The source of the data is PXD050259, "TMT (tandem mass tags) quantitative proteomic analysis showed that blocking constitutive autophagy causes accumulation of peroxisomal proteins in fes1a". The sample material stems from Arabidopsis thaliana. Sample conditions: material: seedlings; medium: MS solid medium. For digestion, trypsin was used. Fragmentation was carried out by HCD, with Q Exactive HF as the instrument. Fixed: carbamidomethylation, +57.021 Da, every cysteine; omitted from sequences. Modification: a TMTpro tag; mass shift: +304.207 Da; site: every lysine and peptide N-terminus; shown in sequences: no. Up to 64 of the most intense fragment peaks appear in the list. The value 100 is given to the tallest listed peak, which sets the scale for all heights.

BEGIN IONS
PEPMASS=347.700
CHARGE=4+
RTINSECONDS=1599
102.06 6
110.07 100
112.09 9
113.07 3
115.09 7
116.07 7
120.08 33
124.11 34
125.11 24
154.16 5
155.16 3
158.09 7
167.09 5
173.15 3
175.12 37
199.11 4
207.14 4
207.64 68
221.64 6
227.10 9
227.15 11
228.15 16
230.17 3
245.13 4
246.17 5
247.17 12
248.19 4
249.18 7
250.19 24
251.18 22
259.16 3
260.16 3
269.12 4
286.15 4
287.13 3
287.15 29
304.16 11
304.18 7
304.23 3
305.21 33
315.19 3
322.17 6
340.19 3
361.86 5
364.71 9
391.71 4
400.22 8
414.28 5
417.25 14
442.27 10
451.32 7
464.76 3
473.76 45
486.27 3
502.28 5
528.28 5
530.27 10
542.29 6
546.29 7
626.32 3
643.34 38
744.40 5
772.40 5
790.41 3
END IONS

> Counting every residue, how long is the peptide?
The peptide has 8 residues.

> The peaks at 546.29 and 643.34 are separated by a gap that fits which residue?
The spacing of 97.05 matches proline (P), whose residue mass is 97.05.

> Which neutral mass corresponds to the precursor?
1386.771 Da, from (m/z − 1.00728) × 4.

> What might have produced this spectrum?
  HFRPELER	firm

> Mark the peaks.
- 175.12: y1
- 304.16: y2
- 417.25: y3
- 546.29: y4
- 643.34: y5
- 322.17: y5²⁺
- 400.22: y6²⁺
- 473.76: y7²⁺
- 442.27: b1
- 221.64: b1²⁺
- 486.27: b5²⁺
- 158.09: y1-NH3
- 286.15: y2-H2O
- 287.13: y2-NH3
- 528.28: y4-H2O
- 626.32: y5-NH3
- 391.71: y6-NH3²⁺
- 464.76: y7-H2O²⁺
- 364.71: b3-NH3²⁺
- 414.28: a1
- 199.11: int PE-CO
- 227.10: int PE
- 304.18: int FR
- 340.19: int PEL
- 530.27: int FRPE
- 102.06: immonium E
- 110.07: immonium H
- 112.09: immonium R-NH3
- 120.08: immonium F
- 305.21: intact tag

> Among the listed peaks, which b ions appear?
b1 and b5.

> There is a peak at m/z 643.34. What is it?
The identity of the m/z 643.34 peak is y5: the last 5 residues (PELER), charge 1+.

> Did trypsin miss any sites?
There are none.

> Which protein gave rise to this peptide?
NADH dehydrogenase [ubiquinone] flavoprotein 1, mitochondrial (At5g08530, Q9FNN5), residues 464 to 471.